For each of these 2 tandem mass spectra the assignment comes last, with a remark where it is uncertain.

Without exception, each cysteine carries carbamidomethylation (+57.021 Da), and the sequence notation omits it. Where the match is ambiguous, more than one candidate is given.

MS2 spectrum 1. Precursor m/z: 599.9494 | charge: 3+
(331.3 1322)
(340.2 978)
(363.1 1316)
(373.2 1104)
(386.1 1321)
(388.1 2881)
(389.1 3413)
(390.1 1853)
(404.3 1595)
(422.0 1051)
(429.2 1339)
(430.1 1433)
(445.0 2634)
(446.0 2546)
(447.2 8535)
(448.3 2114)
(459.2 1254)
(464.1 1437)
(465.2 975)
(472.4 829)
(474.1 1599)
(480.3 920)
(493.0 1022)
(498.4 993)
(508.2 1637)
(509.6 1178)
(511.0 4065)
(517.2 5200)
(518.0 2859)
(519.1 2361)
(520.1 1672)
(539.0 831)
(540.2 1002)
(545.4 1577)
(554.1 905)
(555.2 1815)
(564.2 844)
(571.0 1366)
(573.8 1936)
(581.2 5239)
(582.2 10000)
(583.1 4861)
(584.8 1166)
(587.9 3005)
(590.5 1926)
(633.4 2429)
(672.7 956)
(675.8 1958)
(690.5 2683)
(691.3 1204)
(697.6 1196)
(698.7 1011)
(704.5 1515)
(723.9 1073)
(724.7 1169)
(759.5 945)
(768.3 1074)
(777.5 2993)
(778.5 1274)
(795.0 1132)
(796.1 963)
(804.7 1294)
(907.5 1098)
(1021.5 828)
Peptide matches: unknown

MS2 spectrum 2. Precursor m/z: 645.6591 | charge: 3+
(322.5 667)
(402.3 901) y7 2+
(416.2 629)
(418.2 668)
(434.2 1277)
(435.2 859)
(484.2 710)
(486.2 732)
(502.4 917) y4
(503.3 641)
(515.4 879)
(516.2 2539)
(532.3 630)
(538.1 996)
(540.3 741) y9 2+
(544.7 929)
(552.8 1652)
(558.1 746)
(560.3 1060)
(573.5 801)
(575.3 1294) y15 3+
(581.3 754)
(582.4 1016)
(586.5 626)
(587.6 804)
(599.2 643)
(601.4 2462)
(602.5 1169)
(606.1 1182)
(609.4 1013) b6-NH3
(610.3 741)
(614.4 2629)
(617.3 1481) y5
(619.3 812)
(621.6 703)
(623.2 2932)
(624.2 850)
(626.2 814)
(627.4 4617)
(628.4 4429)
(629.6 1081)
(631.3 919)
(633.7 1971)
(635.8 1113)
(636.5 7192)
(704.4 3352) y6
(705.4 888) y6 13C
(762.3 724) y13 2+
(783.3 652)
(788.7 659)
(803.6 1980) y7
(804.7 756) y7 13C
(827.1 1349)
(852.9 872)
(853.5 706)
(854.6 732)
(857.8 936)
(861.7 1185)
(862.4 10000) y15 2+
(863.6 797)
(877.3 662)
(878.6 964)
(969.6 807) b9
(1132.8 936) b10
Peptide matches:
#1 IVAEGRDDLYVSDAFHK (confidence 99%)

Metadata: The analysed material came from Homo sapiens. Ancient human dental calculus specimens were analysed to compare how the demineralisation acid (EDTA or HCl) and the protein extraction method (ultrafiltration, acetone precipitation or SP3 magnetic beads) affect recovered proteome complexity and sequence coverage. Soluble and insoluble (GuHCl) protein fractions were processed separately or pooled, with extraction blanks run alongside. The proteins underwent trypsin digestion. MS2 resolution: low (0.5 m/z tolerance).